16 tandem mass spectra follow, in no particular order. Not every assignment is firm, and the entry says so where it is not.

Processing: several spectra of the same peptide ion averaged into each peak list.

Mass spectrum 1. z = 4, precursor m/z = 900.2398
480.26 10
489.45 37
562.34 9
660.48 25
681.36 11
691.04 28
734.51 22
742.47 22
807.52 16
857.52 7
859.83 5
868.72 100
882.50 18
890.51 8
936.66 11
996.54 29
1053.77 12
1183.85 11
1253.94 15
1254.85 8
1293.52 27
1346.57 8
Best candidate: [+304.2054]-ELLFTSPGTFPC[+57.0215]LSGVILFEETLYQK[+304.2054] - 60%
Peak assignments: 742.47 -> y3, 681.36 -> y8²⁺, 1253.94 -> y19²⁺, 660.48 -> b3, 807.52 -> b4, 562.34 -> y2-NH3, 890.51 -> b5-H2O, 489.45 -> b6-H2O²⁺, 1053.77 -> b17-H2O²⁺, 1183.85 -> b19-H2O²⁺, 1293.52 -> y20-H2O²⁺ or y20-NH3²⁺

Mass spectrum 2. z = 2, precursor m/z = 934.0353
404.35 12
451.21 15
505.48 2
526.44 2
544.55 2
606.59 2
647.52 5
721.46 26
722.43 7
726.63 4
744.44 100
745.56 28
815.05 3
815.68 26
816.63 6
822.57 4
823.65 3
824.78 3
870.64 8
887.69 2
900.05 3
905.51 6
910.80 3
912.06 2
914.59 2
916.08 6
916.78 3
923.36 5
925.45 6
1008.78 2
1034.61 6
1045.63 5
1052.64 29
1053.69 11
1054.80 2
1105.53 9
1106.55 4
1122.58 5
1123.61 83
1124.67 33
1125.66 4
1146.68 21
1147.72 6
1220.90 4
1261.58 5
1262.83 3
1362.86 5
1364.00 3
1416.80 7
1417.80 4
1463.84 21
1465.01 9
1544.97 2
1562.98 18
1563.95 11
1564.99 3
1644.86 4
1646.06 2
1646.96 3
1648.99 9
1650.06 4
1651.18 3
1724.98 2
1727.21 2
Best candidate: [+304.2054]-VTTDTTEAPPVK[+304.2054] - 99%
Peak assignments: 451.21 -> y1, 647.52 -> y3, 744.44 -> y4, 815.68 -> y5, 1045.63 -> y7, 1146.68 -> y8, 1362.86 -> y10, 1463.84 -> y11, 404.35 -> b1, 505.48 -> b2, 721.46 -> b4, 822.57 -> b5, 1052.64 -> b7, 1123.61 -> b8, 1416.80 -> b11, 905.51 -> b6-H2O, 1034.61 -> b7-H2O, 1105.53 -> b8-H2O, 722.43 -> b4+i, 745.56 -> y4+i, 816.63 -> y5+i, 1053.69 -> b7+i, 1106.55 -> b8-H2O+i, 1124.67 -> b8+i, 1147.72 -> y8+i, 1364.00 -> y10+i, 1417.80 -> b11+i, 1465.01 -> y11+i

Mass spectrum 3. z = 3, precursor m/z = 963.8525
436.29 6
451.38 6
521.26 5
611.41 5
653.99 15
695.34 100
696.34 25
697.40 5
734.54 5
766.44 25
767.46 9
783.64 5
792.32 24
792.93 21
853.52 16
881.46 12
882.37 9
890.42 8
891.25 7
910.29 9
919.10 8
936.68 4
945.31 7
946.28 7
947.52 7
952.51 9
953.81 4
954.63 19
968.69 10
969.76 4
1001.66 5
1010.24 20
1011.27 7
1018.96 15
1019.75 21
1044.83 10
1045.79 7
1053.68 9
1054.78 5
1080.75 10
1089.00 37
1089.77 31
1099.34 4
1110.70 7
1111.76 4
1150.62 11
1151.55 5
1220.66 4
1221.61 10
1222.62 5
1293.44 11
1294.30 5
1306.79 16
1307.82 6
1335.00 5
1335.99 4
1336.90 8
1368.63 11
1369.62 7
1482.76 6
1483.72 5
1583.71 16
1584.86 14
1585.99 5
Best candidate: [+304.2054]-MAGPFQDVAFNTPVGVTSAPFK[+304.2054] - 99%
Peak assignments: 451.38 -> y1, 695.34 -> y3, 766.44 -> y4, 853.52 -> y5, 954.63 -> y6, 1053.68 -> y7, 1110.70 -> y8, 1306.79 -> y10, 653.99 -> y10²⁺, 436.29 -> b1, 1150.62 -> b8, 1221.61 -> b9, 1368.63 -> b10, 1482.76 -> b11, 1583.71 -> b12, 792.32 -> b12²⁺, 890.42 -> b14²⁺, 919.10 -> b15²⁺, 1018.96 -> b17²⁺, 881.46 -> b14-H2O²⁺, 1010.24 -> b17-H2O²⁺, 1089.00 -> b19-H2O²⁺, 968.69 -> b16²⁺ or y16-H2O²⁺, 696.34 -> y3+i, 767.46 -> y4+i, 1054.78 -> y7+i, 1111.76 -> y8+i, 1151.55 -> b8+i, 1222.62 -> b9+i, 1307.82 -> y10+i, 1369.62 -> b10+i, 1483.72 -> b11+i, 1584.86 -> b12+i

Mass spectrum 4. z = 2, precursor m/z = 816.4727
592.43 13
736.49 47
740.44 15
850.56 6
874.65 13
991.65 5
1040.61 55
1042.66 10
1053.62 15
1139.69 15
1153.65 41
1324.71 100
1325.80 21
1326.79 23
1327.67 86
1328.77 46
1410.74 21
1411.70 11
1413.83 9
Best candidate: [+304.2054]-STVAASAAAVINPR - 60%
Peak assignments: 740.44 -> y7, 1040.61 -> y11, 1139.69 -> y12, 592.43 -> b3, 874.65 -> b7-H2O

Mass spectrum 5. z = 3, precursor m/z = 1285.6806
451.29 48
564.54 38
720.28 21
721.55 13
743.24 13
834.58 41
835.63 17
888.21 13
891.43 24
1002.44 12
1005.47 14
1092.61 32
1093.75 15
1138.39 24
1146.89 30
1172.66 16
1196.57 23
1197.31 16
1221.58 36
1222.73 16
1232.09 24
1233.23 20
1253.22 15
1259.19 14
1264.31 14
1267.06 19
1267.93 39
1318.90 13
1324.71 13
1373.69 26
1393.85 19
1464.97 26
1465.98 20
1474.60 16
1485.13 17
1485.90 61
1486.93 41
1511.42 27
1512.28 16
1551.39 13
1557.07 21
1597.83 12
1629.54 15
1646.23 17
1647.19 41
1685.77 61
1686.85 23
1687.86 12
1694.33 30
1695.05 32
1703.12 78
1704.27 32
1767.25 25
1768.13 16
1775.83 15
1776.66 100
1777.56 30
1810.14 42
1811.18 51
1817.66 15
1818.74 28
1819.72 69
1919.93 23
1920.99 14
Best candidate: [+304.2054]-TVDLTPAAVEAIAESFGEWVAATESNGNGVIK[+304.2054] - 99%
Peak assignments: 451.29 -> y1, 564.54 -> y2, 834.58 -> y5, 891.43 -> y6, 1005.47 -> y7, 1092.61 -> y8, 1221.58 -> y9, 1393.85 -> y11, 1464.97 -> y12, 1002.44 -> b7, 1172.66 -> b9, 1485.90 -> b12, 1557.07 -> b13, 1685.77 -> b14, 1919.93 -> b16, 1146.89 -> b19²⁺, 1196.57 -> b20²⁺, 1232.09 -> b21²⁺, 1267.06 -> b22²⁺, 1646.23 -> b30²⁺, 1703.12 -> b31²⁺, 1511.42 -> y27²⁺ or b27²⁺, 835.63 -> y5+i, 1093.75 -> y8+i, 1222.73 -> y9+i, 1465.98 -> y12+i, 1486.93 -> b12+i, 1686.85 -> b14+i, 1920.99 -> b16+i

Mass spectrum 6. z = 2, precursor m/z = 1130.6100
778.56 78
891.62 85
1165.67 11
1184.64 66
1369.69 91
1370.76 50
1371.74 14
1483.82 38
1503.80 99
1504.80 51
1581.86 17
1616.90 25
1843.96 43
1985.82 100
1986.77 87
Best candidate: [+304.2054]-IFNVLGEPVDN[+0.9840]LGPVDTR - 90%
Peak assignments: 1369.69 -> y13, 1581.86 -> y15, 778.56 -> b4, 891.62 -> b5, 1503.80 -> b11, 1616.90 -> b12, 1165.67 -> y11-H2O, 1370.76 -> y13+i, 1504.80 -> b11+i

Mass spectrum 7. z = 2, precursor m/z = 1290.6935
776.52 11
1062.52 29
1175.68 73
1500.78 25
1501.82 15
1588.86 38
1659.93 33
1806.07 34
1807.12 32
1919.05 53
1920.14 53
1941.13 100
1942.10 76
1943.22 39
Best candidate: [+304.2054]-ELDLFASLVNC[+57.0215]FNLPGLPTR - 60%
Peak assignments: 1500.78 -> y13, 1806.07 -> y16, 1919.05 -> y17, 1941.13 -> b14, 1062.52 -> b7-H2O, 1175.68 -> b8-H2O, 1501.82 -> y13+i, 1807.12 -> y16+i, 1920.14 -> y17+i, 1942.10 -> b14+i

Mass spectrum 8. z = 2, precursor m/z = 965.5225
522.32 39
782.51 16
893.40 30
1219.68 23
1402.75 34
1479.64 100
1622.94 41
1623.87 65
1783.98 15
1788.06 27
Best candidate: [+304.2054]-GGEVEDFEQLAK[+304.2054] - 60%
Peak assignments: 522.32 -> y2, 1479.64 -> b11

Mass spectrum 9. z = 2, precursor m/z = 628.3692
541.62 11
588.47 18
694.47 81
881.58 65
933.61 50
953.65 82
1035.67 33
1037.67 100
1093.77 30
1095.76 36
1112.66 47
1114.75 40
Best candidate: [+304.2054]-GTVTFAVTR - 90%
Peak assignments: 694.47 -> y6, 881.58 -> b6

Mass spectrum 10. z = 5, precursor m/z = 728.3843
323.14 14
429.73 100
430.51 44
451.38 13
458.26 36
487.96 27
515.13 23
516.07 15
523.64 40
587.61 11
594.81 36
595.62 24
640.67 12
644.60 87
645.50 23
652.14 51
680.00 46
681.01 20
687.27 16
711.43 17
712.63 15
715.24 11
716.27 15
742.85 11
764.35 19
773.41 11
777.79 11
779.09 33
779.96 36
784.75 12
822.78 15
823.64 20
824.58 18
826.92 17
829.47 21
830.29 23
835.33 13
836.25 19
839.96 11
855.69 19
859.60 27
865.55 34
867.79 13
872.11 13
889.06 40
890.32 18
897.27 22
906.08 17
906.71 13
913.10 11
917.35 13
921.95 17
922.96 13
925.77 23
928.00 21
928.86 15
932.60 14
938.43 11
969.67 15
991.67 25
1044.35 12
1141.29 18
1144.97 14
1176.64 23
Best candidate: [+304.2054]-LTNVNQAQEFMETGIDALAVC[+57.0215]IGNVHGK[+304.2054] - 99%
Peak assignments: 451.38 -> y1, 429.73 -> y5²⁺, 458.26 -> y6²⁺, 594.81 -> y8²⁺, 644.60 -> y9²⁺, 680.00 -> y10²⁺, 865.55 -> y21³⁺, 889.06 -> y22³⁺, 829.47 -> b5-NH3 or y13²⁺

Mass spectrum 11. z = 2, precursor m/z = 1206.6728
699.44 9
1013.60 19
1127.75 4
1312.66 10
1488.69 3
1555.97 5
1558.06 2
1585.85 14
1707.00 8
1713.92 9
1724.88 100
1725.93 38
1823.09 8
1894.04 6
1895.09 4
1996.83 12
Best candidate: [+304.2054]-ITAVPANEGEIWGATFK[+304.2054] - 90%
Peak assignments: 699.44 -> y3, 1013.60 -> y6, 1312.66 -> y9, 1555.97 -> y11, 1823.09 -> y14, 1894.04 -> y15, 1585.85 -> b12, 1713.92 -> b14, 1707.00 -> y13-NH3, 1895.09 -> y15+i

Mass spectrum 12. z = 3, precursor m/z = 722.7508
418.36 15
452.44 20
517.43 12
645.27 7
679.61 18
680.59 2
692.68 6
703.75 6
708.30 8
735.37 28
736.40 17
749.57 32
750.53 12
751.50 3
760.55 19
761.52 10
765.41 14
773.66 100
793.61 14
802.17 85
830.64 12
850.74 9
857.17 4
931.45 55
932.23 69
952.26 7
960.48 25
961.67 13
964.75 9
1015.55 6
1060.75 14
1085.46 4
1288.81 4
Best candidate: [+304.2054]-VLGWSIVDNEAGGLK[+304.2054] - 90%
Peak assignments: 749.57 -> y5, 517.43 -> b2, 760.55 -> b4, 960.48 -> b6, 1288.81 -> b9, 645.27 -> b9²⁺, 773.66 -> b12²⁺, 802.17 -> b13²⁺, 750.53 -> y5+i, 761.52 -> b4+i, 961.67 -> b6+i

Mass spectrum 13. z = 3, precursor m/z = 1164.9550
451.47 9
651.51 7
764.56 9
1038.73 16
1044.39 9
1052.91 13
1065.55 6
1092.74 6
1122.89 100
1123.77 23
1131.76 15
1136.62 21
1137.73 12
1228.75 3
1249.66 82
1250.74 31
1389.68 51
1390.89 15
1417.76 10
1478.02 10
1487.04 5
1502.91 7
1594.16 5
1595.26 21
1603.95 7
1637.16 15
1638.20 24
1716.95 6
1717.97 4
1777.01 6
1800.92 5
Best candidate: [+304.2054]-DSIDSSQVLPAWLNC[+57.0215]LPISNDVLEAK[+304.2054] - 90%
Peak assignments: 451.47 -> y1, 651.51 -> y3, 764.56 -> y4, 1092.74 -> y7, 1389.68 -> y10, 1502.91 -> y11, 1777.01 -> y13, 1038.73 -> y15²⁺, 1122.89 -> y17²⁺, 1228.75 -> y19²⁺, 1136.62 -> b8, 1249.66 -> b9, 1417.76 -> b11, 1603.95 -> b12, 1716.95 -> b13, 1052.91 -> b16²⁺, 1137.73 -> b8+i, 1250.74 -> b9+i, 1717.97 -> b13+i

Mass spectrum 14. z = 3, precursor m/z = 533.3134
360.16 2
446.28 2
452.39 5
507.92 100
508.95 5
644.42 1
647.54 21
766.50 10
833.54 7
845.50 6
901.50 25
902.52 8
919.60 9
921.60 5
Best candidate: [+304.2054]-EEVGLSLDK[+304.2054] - 90%
Peak assignments: 766.50 -> y4, 360.16 -> b4²⁺, 919.60 -> b6, 901.50 -> b6-H2O, 507.92 -> b7-H2O²⁺, 902.52 -> b6-H2O+i

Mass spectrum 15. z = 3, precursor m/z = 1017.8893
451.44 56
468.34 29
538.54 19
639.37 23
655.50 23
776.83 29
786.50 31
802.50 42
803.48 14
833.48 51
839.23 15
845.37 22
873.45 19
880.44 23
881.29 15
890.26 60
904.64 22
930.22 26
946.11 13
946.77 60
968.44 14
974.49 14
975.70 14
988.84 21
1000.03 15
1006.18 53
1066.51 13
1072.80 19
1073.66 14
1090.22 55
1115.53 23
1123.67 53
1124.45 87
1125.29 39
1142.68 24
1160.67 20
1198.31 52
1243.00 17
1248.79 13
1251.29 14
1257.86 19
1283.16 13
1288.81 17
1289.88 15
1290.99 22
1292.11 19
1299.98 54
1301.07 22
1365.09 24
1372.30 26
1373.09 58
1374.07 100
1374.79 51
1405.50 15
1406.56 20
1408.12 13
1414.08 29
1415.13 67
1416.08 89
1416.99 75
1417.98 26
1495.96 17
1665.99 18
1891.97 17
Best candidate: [+304.2054]-YPNTGTEALLMGILIEGTSFTSK[+304.2054] - 90%
Peak assignments: 451.44 -> y1, 538.54 -> y2, 639.37 -> y3, 786.50 -> y4, 873.45 -> y5, 974.49 -> y6, 1160.67 -> y8, 468.34 -> b1, 1495.96 -> b11, 776.83 -> b12²⁺, 1665.99 -> b13, 833.48 -> b13²⁺, 890.26 -> b14²⁺, 1891.97 -> b15, 946.77 -> b15²⁺, 1090.22 -> b18²⁺, 1257.86 -> b21²⁺, 1142.68 -> y8-H2O, 1198.31 -> b20-H2O²⁺, 1248.79 -> b21-H2O²⁺

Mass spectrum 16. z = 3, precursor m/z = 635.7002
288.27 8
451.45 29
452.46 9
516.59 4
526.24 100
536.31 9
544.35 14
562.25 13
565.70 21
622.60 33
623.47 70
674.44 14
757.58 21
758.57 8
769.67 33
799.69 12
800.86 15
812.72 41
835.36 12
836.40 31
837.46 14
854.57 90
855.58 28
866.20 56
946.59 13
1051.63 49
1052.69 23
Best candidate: [+304.2054]-VVVAYGGTPVNQQIR - 90%
Peak assignments: 288.27 -> y2, 544.35 -> y4, 757.58 -> y6, 854.57 -> y7, 1051.63 -> b8, 866.20 -> b14²⁺, 758.57 -> y6+i, 855.58 -> y7+i, 1052.69 -> b8+i

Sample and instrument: This sample is of Arabidopsis thaliana origin. Fragmentation = CID. Fragment m/z values are accurate only to about 0.5.